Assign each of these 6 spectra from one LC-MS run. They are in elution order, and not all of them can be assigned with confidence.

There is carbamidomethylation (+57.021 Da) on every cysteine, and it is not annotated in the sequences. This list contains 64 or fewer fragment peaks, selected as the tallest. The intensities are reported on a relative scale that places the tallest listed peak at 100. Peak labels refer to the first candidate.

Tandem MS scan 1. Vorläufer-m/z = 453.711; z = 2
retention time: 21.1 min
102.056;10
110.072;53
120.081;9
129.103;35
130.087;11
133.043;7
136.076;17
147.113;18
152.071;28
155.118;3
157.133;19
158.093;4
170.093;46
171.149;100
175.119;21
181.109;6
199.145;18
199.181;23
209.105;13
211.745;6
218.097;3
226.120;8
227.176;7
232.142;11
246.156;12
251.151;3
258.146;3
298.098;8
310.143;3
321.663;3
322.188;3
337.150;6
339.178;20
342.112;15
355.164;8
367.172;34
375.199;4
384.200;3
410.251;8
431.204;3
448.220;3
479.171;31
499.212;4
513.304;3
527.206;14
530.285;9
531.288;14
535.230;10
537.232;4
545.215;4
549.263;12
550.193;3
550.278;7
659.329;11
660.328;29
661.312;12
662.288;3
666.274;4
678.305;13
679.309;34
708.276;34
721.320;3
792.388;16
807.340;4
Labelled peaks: no ion series assigned
Suggested sequence: unassigned

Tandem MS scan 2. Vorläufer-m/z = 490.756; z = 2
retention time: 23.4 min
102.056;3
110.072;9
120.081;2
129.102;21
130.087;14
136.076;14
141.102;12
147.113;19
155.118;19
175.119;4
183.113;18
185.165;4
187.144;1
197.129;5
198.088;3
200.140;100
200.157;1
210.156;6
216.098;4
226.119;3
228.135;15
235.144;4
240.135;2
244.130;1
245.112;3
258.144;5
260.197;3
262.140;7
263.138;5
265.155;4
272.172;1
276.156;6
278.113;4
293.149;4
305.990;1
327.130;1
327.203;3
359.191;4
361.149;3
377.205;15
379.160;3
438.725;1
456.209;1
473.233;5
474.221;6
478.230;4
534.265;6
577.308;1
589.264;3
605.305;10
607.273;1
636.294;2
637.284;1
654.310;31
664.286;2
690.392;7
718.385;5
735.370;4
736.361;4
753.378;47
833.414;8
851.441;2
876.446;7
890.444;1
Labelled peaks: 147.113: y(1) +K, 276.156: y(2) +E, 377.205: y(3) +T, 654.310: y(5) +YN, 753.378: y(6) +V, 228.135: b(2) +NI, 327.203: b(3) +V, 129.102: y(1)-H2O, 130.087: y(1)-NH3, 258.144: y(2)-H2O, 359.191: y(3)-H2O, 473.233: y(4)-H2O, 474.221: y(4)-NH3, 636.294: y(5)-H2O, 637.284: y(5)-NH3, 735.370: y(6)-H2O, 200.140: a(2), 198.088: int NT-H2O, 216.098: int NT, 235.144: int VY-CO, 263.138: int VY, 278.113: int YN, 361.149: int YNT-H2O, 379.160: int YNT, 478.230: int VYNT, 102.056: immonium E, 136.076: immonium Y
Suggested sequence: NIVYNTEK - 0.85
Theoretical neutral mass: 979.4975 Da; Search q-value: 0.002; Protein match: Anaerobic ribonucleoside triphosphate reductase (nrdD, Q18CJ6); Residues whose order the peaks leave open: N1-I2, Y4-N5

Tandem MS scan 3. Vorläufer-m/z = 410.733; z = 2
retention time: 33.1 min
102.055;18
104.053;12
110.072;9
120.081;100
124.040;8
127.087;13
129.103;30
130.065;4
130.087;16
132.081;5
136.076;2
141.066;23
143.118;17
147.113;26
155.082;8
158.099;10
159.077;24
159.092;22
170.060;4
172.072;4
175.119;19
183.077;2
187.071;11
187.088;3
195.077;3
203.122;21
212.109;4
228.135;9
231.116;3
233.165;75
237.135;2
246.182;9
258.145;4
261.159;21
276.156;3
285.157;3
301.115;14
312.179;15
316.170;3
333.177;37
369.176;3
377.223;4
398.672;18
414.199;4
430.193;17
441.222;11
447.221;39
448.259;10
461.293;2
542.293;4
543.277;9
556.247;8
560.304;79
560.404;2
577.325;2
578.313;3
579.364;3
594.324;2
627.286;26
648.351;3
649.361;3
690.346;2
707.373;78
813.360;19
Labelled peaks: 147.113: y(1) +K, 276.156: y(2) +E, 333.177: y(3) +G, 447.221: y(4) +N, 560.304: y(5) +I, 707.373: y(6) +F, 261.159: b(2) +IF, 129.103: y(1)-H2O, 130.087: y(1)-NH3, 258.145: y(2)-H2O, 430.193: y(4)-NH3, 542.293: y(5)-H2O, 543.277: y(5)-NH3, 690.346: y(6)-NH3, 233.165: a(2), 159.077: int GE-CO, 172.072: int NG, 187.071: int GE, 228.135: int IN, 285.157: int ING, 301.115: int NGE, 414.199: int INGE, 102.055: immonium E, 120.081: immonium F
Suggested sequence: IFINGEK - 0.98
Theoretical neutral mass: 819.4491 Da; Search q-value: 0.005; Protein match: DUF1540 domain-containing protein (CD630_28090, Q183P9); Residues whose order the peaks leave open: none

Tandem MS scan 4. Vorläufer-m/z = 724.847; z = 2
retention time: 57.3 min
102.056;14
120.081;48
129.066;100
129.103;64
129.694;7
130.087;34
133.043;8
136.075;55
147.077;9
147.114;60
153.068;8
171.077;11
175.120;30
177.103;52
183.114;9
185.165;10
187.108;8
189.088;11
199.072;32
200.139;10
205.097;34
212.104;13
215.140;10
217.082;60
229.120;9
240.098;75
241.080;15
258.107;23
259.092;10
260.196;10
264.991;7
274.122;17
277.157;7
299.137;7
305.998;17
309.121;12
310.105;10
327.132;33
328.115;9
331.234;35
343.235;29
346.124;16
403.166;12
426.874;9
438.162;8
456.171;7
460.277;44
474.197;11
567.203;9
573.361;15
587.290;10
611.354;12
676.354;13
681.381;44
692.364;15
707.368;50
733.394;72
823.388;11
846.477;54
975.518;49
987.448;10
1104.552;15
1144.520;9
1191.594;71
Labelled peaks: 147.114: y(1) +K, 260.196: y(2) +I, 331.234: y(3) +A, 460.277: y(4) +E, 573.361: y(5) +I, 733.394: y(6) +C, 846.477: y(7) +L, 975.518: y(8) +E, 1104.552: y(9) +E, 1191.594: y(10) +S, 258.107: b(2) +EQ, 129.103: y(1)-H2O, 130.087: y(1)-NH3, 587.290: y(10)-H2O++, 240.098: b(2)-H2O, 241.080: b(2)-NH3, 327.132: b(3)-H2O, 328.115: b(3)-NH3, 456.171: b(4)-H2O, 102.056: a(1), 189.088: int SE-CO, 199.072: int SE-H2O, 217.082: int SE, 259.092: int EE, 274.122: int LC, 346.124: int SEE, 403.166: int ELC, 133.043: immonium C(cam)
Suggested sequence: EQSEELCIEAIK - 0.99
Theoretical neutral mass: 1447.6865 Da; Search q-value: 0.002; Protein match: DUF4116 domain-containing protein (CD630_01480, Q18CN7); Residues whose order the peaks leave open: E1-Q2

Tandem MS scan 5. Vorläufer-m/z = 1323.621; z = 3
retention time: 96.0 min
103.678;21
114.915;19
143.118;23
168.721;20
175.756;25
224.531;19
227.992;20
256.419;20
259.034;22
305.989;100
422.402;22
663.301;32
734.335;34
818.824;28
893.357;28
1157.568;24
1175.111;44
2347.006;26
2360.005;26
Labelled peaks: no ion series assigned
Suggested sequence: no reliable match

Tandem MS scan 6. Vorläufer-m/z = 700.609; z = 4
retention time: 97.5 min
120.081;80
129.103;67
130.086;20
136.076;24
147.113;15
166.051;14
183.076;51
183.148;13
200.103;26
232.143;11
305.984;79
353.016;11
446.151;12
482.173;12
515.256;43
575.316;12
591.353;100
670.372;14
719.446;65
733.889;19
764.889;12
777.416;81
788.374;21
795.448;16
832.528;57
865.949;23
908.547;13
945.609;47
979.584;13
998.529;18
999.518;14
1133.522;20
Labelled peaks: 147.113: y(1) +K, 591.353: y(5), 719.446: y(6) +K, 832.528: y(7) +I, 945.609: y(8) +I, 733.889: y(13)++, 777.416: y(14)++ +S, 200.103: b(2) +AQ, 1133.522: b(10), 129.103: y(1)-H2O, 130.086: y(1)-NH3, 183.076: b(2)-NH3, 120.081: immonium F, 136.076: immonium Y
Suggested sequence: AQEDDKIEGFISGADDYIIKPFSIK - 0.90
Theoretical neutral mass: 2798.4014 Da; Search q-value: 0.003; Protein match: Stage 0 sporulation protein A homolog (CD630_17820, Q186Z2); Residues whose order the peaks leave open: A1-Q2, E3-F10, G13-Y17, P21-I24

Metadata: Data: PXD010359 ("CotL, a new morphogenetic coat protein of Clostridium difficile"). This one is from Clostridioides difficile 630. The sample: strain: 630; material: spores; extract: total spore proteins, urea 8 M. Proteins were cut into peptides with trypsin. Instrument = Q Exactive HF; fragmentation = HCD.